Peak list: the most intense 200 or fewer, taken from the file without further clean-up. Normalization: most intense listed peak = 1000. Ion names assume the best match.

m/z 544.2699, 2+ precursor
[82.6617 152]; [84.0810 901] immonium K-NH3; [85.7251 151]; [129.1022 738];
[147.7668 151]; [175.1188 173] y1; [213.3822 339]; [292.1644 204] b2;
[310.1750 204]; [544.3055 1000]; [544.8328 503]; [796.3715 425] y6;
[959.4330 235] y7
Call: KYTGYHYR (90%)
Mods: none
Matched intensity: 37%
Cleavages seen: 3 of 7
Source protein: TonB-dependent receptor (CJ263_09455, A0A223V4V0)
Location: 494-501

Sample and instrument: This one is from Maribacter sp. MAR_2009_72. Protein cleavage by trypsin. Tandem mass spectra were obtained on Q Exactive HF by means of HCD fragmentation.